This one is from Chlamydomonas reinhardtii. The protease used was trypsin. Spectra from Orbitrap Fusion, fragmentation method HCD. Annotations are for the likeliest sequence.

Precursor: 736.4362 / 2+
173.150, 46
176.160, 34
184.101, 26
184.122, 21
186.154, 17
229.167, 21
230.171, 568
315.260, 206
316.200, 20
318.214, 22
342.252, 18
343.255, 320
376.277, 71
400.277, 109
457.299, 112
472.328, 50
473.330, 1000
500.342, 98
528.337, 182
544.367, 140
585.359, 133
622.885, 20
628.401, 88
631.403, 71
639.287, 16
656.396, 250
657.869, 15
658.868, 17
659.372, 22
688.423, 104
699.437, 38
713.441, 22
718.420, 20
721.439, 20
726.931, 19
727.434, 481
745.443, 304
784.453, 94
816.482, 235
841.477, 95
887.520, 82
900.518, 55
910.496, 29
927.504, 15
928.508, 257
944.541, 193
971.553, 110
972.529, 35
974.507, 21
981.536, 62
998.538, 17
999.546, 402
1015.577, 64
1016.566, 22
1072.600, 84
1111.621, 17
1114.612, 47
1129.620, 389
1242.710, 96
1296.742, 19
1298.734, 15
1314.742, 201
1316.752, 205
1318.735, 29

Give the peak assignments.
cleaved tag 230.17 | a1+ 315.26 | b1+ 343.26 | y1+ 376.28 | b2+ 400.28 | b3+ 457.30 | y2+ 473.33 | a4+ 500.34 | b4+ 528.34 | y3+ 544.37 | b5+ 585.36 | a6+ 628.40 | y4+ 631.40 | b6+ 656.40 | y5+ 688.42 | a7+ 699.44 | b7+ 727.43 | y6+ 745.44 | b8+ 784.45 | y7+ 816.48 | b9+ 841.48 | y8+ 887.52 | a10+ 900.52 | b10-H2O+ 910.50 | b10+ 928.51 | y9+ 944.54 | a11+ 971.55 | b11-H2O+ 981.54 | b11+ 999.55 | y10+ 1015.58 | y11+ 1072.60 | y12-H2O+ 1111.62 | y12+ 1129.62

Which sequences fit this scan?
* [+229.1629]-IGGAGAAGGSAPK[+229.1629] (very high, 99%)

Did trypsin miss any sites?
No missed sites.

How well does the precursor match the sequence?
From the calculated m/z, 736.4353, an error of +1.2 ppm follows.

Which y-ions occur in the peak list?
y1, y2, y3, y4, y5, y6, y7, y8, y9, y10, y11 and y12.